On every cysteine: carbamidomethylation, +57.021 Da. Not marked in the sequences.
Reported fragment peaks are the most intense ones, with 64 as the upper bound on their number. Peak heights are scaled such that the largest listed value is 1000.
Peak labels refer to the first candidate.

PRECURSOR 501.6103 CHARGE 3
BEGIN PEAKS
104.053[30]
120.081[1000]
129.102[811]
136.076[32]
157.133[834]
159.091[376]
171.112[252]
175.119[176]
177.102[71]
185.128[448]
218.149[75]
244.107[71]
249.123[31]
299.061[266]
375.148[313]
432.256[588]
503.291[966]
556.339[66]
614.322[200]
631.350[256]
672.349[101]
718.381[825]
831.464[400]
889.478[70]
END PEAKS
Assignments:
ion	m/z
y1	175.119
y4	432.256
y5	503.291
y6	631.350
y7	718.381
y8	831.464
b2	185.128
b6	672.349
y6-NH3	614.322
a2	157.133
internal GW	244.107
internal MGW	375.148
Imm-M	104.053
Imm-W	159.091
Putative peptide: ALMGWLLSQAGSIR, almost certain, 99%
Elemental formula: C67H111N19O18S
Explained intensity: 68%
Organism: Pseudomonas putida
Order taken from the database: A1-L2, M3-L6, G11-I13

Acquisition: Organism of origin: Pseudomonas putida KT2440. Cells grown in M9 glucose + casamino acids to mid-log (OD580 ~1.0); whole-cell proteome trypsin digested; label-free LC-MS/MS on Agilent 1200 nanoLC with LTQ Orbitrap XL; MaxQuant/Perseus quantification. Sample details: strain: PaW85 (KT2440 isogenic); material: whole cells; genotype: rluA deletion; medium: M9 glucose + casamino acids; time: mid-log phase. Digestion: trypsin. What were the spectra measured on? LTQ Orbitrap XL.